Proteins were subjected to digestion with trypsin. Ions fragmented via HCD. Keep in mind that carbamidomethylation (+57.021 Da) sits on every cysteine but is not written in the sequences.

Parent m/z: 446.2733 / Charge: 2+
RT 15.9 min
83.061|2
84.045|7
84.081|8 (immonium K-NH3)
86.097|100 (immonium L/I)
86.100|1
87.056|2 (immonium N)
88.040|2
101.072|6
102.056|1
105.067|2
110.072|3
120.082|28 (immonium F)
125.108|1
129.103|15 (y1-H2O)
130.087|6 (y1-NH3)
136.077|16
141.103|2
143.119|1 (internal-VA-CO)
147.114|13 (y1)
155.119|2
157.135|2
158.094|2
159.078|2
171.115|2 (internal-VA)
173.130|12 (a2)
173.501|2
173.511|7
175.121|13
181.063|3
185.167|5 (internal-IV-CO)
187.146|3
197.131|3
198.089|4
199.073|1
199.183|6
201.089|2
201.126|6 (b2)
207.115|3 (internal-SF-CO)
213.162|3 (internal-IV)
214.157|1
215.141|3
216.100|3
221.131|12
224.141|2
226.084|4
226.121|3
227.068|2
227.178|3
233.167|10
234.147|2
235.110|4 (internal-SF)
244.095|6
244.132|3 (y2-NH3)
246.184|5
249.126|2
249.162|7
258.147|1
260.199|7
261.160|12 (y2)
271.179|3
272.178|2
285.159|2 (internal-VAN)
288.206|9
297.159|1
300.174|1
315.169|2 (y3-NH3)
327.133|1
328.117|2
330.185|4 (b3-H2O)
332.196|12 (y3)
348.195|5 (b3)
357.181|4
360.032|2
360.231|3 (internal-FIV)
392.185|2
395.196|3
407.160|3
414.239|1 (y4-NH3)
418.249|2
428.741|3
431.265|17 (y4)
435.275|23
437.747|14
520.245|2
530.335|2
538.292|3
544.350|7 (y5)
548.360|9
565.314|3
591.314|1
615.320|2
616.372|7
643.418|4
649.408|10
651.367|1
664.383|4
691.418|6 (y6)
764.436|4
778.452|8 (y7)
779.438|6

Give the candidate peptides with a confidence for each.
LSFIVANK
Certainty: 0.99
Also possible: nothing close

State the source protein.
Aromatic amino acid aminotransferase 2 (ARO9, P38840), residues 325 to 332.

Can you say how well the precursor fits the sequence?
The calculated m/z equals 446.2686; accordingly, the error equals +10.6 ppm.

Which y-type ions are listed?
y1, y2, y3, y4, y5, y6 and y7.